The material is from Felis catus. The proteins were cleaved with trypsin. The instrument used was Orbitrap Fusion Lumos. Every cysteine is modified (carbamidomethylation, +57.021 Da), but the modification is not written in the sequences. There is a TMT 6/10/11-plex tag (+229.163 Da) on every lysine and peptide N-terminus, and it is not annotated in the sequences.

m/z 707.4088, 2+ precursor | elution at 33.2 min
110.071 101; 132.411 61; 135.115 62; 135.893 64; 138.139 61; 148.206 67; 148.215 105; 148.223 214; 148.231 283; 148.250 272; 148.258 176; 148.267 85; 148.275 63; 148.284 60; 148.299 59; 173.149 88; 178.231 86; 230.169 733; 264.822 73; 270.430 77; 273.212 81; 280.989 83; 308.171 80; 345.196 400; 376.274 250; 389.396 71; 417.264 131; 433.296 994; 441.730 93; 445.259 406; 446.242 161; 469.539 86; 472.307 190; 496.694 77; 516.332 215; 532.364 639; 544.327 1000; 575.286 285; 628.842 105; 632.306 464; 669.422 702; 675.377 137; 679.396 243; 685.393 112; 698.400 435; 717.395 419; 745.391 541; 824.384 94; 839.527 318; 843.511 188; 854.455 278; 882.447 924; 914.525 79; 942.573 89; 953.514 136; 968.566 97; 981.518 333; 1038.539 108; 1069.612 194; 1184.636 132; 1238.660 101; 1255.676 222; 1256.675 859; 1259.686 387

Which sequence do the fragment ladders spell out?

Precursor m/z = 707.4088, charge = 2+, neutral mass = 1412.803 Da.

y series from the C-terminal end, starting value H2O + H+ (19.018):
y1 376.274: +357.256 = K(+229.16)
y2 433.296: +57.022 = G
y3 532.364: +99.068 = V
y4 669.422: +137.058 = H
y6 839.527: +170.105 = perhaps A + V, or G + L/I (order unknown)
y7 968.566: +129.039 = E
y8 1069.612: +101.046 = T
Going from the last y ion to the whole peptide (MH+): 344.20 = D with the terminal +229.16

b ladder, starting at 1.007 for a proton, read from the N-terminus:
b1 345.196: +344.189 = D with the terminal +229.16
b2 446.242: +101.046 = T
b3 575.286: +129.044 = E
b4 632.306: +57.020 = G
b5 745.391: +113.085 = L/I
b6 882.447: +137.056 = H
b7 981.518: +99.071 = V
b8 1038.539: +57.021 = G
How far from the last b ion to MH+ minus water? 357.26 = K(+229.16)

Calculated mass 1412.803 Da; matched peptide DTEGLHVGK. These steps cannot tell L from I.

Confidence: confident, 99%
Fragment annotation:
| m/z | ion |
|---|---|
| 110.071 | immonium H |
| 230.169 | cleaved tag |
| 308.171 | int GLH |
| 345.196 | b1 |
| 376.274 | y1 |
| 433.296 | y2 |
| 441.730 | b6²⁺ |
| 446.242 | b2 |
| 532.364 | y3 |
| 575.286 | b3 |
| 632.306 | b4 |
| 669.422 | y4 |
| 698.400 | precursor-H2O²⁺ |
| 717.395 | a5 |
| 745.391 | b5 |
| 839.527 | y6 |
| 854.455 | a6 |
| 882.447 | b6 |
| 968.566 | y7 |
| 981.518 | b7 |
| 1038.539 | b8 |
| 1069.612 | y8 |